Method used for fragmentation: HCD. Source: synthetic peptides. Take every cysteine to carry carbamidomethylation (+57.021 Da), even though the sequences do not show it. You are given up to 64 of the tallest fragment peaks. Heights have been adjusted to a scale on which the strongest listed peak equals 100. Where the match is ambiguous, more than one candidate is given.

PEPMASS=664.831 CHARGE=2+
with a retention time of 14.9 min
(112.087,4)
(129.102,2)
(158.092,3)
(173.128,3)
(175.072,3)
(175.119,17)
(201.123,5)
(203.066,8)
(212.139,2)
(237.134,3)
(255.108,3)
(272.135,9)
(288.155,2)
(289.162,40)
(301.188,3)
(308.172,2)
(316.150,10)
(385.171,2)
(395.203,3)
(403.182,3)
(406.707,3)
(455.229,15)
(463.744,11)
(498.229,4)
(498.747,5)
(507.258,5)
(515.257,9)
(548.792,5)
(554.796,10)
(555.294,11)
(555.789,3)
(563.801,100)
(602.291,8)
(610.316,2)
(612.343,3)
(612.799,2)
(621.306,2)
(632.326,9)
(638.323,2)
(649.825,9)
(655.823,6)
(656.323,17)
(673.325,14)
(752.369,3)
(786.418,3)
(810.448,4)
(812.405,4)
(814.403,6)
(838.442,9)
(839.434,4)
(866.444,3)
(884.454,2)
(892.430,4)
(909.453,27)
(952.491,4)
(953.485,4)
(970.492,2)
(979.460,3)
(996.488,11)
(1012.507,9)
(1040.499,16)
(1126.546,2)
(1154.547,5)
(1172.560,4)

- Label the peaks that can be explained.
  175.119 = y1 +R, 289.162 = y2 +N, 515.257 = y4 +PE, 602.291 = y5 +S, 673.325 = y6 +A, 463.744 = y8++ +PR, 507.258 = y9++ +S, 563.801 = y10++ +L, 203.066 = b2 +SD, 316.150 = b3 +L, 403.182 = b4 +S, 814.403 = b8, 1040.499 = b10 +PE, 1154.547 = b11 +N, 158.092 = y1-NH3, 272.135 = y2-NH3, 498.229 = y4-NH3, 812.405 = y7-NH3, 406.707 = y7-NH3++, 909.453 = y8-NH3, 455.229 = y8-NH3++, 996.488 = y9-NH3, 498.747 = y9-NH3++, 554.796 = y10-H2O++, 612.799 = y11-NH3++, 385.171 = b4-H2O, 638.323 = b6-H2O, 175.072 = a2, 288.155 = a3, 1012.507 = a10, 1126.546 = a11, 655.823 = precursor-H2O++, 656.323 = precursor-NH3++, 173.128 = internal-LS-CO, 201.123 = internal-LS, 112.087 = R-NH3 immonium, 555.294 = y10-H2O++ isotope

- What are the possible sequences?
  SDLSPRASPENR
Match confidence: 0.99